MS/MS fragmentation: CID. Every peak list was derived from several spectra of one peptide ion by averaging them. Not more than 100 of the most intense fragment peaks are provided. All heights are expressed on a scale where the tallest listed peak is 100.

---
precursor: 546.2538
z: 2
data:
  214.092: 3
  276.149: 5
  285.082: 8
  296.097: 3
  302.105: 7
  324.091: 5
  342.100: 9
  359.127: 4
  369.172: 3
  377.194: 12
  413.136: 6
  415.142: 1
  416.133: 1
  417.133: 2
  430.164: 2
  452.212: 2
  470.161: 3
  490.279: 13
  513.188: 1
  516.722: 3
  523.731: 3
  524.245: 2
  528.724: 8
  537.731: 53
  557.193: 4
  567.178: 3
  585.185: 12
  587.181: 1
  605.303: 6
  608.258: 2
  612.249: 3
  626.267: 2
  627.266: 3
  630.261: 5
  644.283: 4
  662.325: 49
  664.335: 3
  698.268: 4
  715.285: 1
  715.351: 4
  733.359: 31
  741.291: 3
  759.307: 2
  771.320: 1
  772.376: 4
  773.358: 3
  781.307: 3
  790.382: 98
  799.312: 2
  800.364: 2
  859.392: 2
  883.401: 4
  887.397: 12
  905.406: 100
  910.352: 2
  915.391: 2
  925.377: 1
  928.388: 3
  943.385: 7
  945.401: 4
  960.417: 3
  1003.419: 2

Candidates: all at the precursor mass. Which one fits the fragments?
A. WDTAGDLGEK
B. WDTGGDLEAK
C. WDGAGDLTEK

Answer: C, WDGAGDLTEK. The b and y ions that match come to 6 for A, 4 for B and 12 for C.

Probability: 99%
Annotation:
276.149: y2
302.105: b2
359.127: b3
377.194: y3
430.164: b4
490.279: y4
537.731: precursor-NH3^2
605.303: y5
662.325: y6
715.285: b7
715.351: y7-H2O
733.359: y7
772.376: y8-H2O
773.358: y8-NH3
790.382: y8
887.397: y9-H2O
905.406: y9